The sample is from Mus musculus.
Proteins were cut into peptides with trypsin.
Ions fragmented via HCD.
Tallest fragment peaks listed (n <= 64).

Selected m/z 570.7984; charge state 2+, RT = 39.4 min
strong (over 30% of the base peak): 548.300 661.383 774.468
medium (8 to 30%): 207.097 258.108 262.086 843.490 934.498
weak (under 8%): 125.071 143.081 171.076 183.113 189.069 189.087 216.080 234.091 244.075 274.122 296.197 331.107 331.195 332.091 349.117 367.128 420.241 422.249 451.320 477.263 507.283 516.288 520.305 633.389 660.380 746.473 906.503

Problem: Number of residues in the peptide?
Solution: 8 residues in total.

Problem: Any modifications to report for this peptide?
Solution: Yes, as follows: a TMTpro tag on the N-terminus and carbamidomethylation on C6.

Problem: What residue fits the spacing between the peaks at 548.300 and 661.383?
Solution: The gap amounts to 113.083; the matching residue is leucine or isoleucine (L/I) at residue mass 113.084.

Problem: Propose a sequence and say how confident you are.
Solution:
* [+304.2071]-DGALIC[+57.0215]TS (prob. 99%)

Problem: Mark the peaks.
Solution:
* 661.383 = b4
* 774.468 = b5
* 548.300 = b3
* 207.097 = y2
* 934.498 = b6
* 262.086 = internal C[+57.0215]T
* 189.087 = y2-H2O
* 367.128 = y3
* 633.389 = a4
* 746.473 = a5
* 349.117 = y3-H2O
* 234.091 = internal C[+57.0215]T-CO
* 520.305 = a3
* 420.241 = b1
* 906.503 = a6
* 274.122 = internal IC[+57.0215]
* 477.263 = b2
* 244.075 = internal C[+57.0215]T-H2O

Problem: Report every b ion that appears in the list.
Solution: b1, b2, b3, b4, b5 and b6.

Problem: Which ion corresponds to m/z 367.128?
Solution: m/z: 367.128 | Ion: y3 | Description: the last 3 residues (CTS), charge 1+

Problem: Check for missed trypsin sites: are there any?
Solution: Zero missed sites.